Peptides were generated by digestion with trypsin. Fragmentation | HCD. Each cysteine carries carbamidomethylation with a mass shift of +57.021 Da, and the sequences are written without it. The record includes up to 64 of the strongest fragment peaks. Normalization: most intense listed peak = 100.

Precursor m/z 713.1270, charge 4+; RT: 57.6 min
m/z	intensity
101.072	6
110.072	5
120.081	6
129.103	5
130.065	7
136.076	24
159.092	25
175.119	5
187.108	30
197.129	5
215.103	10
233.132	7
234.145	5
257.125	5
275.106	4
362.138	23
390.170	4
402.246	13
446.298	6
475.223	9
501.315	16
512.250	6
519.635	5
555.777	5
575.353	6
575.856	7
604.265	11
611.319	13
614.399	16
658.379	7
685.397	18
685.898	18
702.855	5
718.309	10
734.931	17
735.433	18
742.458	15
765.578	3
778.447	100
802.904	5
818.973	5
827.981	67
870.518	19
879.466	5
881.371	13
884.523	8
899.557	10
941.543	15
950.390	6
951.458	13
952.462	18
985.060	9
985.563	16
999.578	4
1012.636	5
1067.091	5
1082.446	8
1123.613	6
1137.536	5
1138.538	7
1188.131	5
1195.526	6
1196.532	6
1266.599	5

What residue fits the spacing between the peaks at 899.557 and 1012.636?
A difference of 113.079 is observed; it matches leucine or isoleucine (L/I), residue mass 113.084.

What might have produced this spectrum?
DVM(ox)LENYSNLVSVGYHIIKPDVISK - 0.99

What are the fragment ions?
110.072 [imm. H], 129.103 [y1-H2O], 136.076 [imm. Y], 187.108 [a2], 215.103 [b2], 234.145 [y2], 362.138 [b3], 390.170 [int M(ox)LE], 446.298 [y4], 475.223 [b4], 575.353 [y10^2], 575.856 [y10^2+i], 604.265 [b5], 658.379 [y6], 685.397 [y12^2], 685.898 [y12^2+i], 718.309 [b6], 734.931 [y13^2], 735.433 [y13^2+i], 778.447 [y14^2], 818.973 [y15-H2O^2], 827.981 [y15^2], 881.371 [b7], 884.523 [y16^2], 899.557 [y8], 941.543 [y17^2], 950.390 [b8-H2O], 985.060 [y18^2], 985.563 [y18^2+i], 1012.636 [y9], 1082.446 [b9], 1123.613 [y20^2], 1188.131 [y21^2], 1195.526 [b10], 1196.532 [b10+i]

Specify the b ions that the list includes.
b2, b3, b4, b5, b6, b7, b9 and b10.

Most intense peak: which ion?
m/z 778.447 = y14^2; the last 14 residues (SVGYHIIKPDVISK), charge 2+.

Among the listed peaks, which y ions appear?
y2, y4, y6, y8, y9, y10, y12, y13, y14, y15, y16, y17, y18, y20 and y21.